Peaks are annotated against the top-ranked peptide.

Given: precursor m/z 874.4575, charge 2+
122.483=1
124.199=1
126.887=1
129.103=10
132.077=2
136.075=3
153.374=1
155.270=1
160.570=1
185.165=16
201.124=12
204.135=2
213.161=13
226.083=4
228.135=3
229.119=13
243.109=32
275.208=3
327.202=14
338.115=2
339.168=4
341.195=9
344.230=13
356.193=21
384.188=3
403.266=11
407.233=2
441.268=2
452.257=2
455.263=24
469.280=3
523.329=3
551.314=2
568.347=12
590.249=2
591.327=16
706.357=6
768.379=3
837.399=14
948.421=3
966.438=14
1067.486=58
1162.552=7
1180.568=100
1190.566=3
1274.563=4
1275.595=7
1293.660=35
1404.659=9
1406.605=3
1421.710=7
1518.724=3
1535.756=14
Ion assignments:
275.21: y2 +KK
403.27: y4 +GA
591.33: y6 +GM
706.36: y7 +D
837.40: y8 +M
966.44: y9 +E
1067.49: y10 +T
1180.57: y11 +L
1293.66: y12 +I
1421.71: y13 +Q
1535.76: y14 +N
768.38: y14++
213.16: b2 +VI
327.20: b3 +N
455.26: b4 +Q
568.35: b5 +I
129.10: y1-H2O
948.42: y9-H2O
1162.55: y11-H2O
1518.72: y14-NH3
551.31: b5-NH3
185.17: a2
228.14: int. IN
243.11: int. NQ
356.19: int. INQ
469.28: int. INQI
Possible identities:
1. VINQILTEMDGMGAKK - 99%
Modifications: none
Precursor mass error: -0.2 ppm
Share of listed intensity explained: 80%
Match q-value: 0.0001
Neutral mass: 1746.900 Da
Residues whose order the peaks leave open: V1-I2, G11-M12, G13-A14

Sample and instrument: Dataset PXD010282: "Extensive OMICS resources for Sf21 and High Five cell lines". Organisms in this study: Spodoptera frugiperda and Trichoplusia ni. Recorded for this sample: strain: High Five; material: cells; extract: tryptic peptides, high pH reversed-phase prefractionated; method: MaxQuant Andromeda peak list, HCD FTMS. Digestion was done with trypsin. Charge deconvolution was applied to those fragments whose charge was readable.